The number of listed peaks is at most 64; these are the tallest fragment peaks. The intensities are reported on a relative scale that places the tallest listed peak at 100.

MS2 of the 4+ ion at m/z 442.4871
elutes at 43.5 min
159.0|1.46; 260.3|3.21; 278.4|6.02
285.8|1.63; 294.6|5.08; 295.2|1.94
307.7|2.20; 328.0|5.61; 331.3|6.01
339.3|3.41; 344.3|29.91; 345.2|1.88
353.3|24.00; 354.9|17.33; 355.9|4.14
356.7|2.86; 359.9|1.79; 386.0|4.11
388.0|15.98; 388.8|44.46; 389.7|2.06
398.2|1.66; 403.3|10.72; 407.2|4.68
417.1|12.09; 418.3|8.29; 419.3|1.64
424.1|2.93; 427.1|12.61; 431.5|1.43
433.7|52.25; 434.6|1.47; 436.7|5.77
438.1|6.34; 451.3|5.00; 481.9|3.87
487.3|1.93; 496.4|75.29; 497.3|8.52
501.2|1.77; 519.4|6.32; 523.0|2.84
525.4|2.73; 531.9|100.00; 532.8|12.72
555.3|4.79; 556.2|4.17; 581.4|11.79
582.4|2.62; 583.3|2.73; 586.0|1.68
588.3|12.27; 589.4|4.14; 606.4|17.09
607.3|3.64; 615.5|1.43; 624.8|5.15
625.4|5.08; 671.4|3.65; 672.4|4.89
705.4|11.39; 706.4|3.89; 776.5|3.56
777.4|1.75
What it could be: {"[+304.2071]-ITSVAWSPHHDGR": "99%"}
Modified residues: a TMTpro tag on the N-terminus | Calculated mass: 1765.9185 Da | Precursor error: +0.5 ppm | Matched intensity: 63% | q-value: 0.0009 | Source protein: Gem-associated protein 5 (GEMIN5, Q8TEQ6) | Protein positions: 642-654 | Species: Homo sapiens | Neutral mass: 1765.919 Da | Residues whose order the peaks leave open: P8-R13
Fragment annotation: 353.3 [b4 2+]; 354.9 [y9 3+]; 388.0 [y10 3+]; 388.8 [b5 2+]; 403.3 [y7 2+]; 417.1 [y11 3+]; 418.3 [b1]; 419.3 [b1 isotope]; 481.9 [b6 2+]; 496.4 [y8 2+]; 519.4 [b2]; 525.4 [b7 2+]; 531.9 [y9 2+]; 581.4 [y10 2+]; 588.3 [b3-H2O]; 589.4 [b3-H2O isotope]; 606.4 [b3]; 607.3 [b3 isotope]; 624.8 [y11 2+]; 705.4 [b4]; 706.4 [b4 isotope]; 776.5 [b5]; 777.4 [b5 isotope]

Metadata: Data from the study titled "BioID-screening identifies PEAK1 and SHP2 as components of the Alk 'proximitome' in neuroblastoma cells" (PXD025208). This sample is of Homo sapiens origin. Conditions of this sample: strain: neuroblastoma cell line expressing inducible ALK-BirA*; material: cells; extract: streptavidin pull-down of biotinylated proteins. The proteins were cleaved with trypsin. Fragmentation by CID; spectra measured on Orbitrap Fusion Lumos. Fragment m/z values are accurate only to about 0.5.